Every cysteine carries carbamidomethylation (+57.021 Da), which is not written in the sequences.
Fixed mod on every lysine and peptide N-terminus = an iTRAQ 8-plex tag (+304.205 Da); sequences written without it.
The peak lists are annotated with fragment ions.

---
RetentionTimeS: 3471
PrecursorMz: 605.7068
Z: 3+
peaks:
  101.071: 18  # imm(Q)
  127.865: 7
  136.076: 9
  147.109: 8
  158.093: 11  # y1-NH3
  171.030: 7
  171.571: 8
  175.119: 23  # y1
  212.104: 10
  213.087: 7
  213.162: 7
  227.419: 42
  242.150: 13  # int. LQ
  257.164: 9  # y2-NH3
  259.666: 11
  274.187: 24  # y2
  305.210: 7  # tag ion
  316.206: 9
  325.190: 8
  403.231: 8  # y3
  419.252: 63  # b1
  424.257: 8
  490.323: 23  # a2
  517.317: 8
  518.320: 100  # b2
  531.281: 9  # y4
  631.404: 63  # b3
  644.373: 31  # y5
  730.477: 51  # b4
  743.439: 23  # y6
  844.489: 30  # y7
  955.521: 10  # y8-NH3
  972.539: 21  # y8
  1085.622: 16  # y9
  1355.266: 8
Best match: NVIVLQTVLQEVR
Assignment confidence: almost certain
PTMs: only the fixed ones | Calculated mass: 1814.0932 Da | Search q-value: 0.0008 | Neutral mass: 1814.099 Da | Residues the ladder does not order: none

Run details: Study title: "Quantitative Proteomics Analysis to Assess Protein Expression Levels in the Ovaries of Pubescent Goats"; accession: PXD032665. Organism(s): Capra hircus. The sample: strain: Anhui white goat; material: ovary; itraq mix: prepubertal and pubertal ovaries. The enzyme used for digestion was trypsin. The instrument used was Q Exactive HF.